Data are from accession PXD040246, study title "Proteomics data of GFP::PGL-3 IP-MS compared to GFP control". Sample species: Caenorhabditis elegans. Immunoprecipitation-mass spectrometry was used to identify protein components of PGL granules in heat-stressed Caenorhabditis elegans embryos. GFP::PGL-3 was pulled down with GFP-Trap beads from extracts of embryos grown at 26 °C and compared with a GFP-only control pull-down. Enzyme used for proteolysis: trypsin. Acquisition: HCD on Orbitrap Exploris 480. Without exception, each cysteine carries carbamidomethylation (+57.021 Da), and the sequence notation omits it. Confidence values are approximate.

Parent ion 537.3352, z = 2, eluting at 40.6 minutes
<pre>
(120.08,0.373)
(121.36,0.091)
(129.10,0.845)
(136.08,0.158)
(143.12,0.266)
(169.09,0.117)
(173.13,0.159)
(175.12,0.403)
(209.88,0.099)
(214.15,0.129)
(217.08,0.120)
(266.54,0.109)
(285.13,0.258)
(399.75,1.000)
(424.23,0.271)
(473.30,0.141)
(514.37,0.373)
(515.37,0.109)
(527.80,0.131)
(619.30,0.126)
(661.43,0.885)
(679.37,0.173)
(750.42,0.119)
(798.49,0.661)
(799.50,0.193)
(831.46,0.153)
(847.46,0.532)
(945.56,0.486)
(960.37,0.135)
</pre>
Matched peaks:
- y_6^2+, 399.75
- y_5, 661.43
- y_6, 798.49
- y_7, 945.56
- y_1, 175.12
- immonium F, 120.08
- y_4, 514.37
- internal FH, 285.13
Candidates: {"KFHFLIIR": "very high, 99%"}
Calculated mass: 1072.6546 Da; Precursor mass error: +1.2 ppm; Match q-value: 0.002; Source protein: Protein disulfide-isomerase 1 (pdi-1, Q17967); Protein's organism: Caenorhabditis elegans; Residues whose order the peaks leave open: none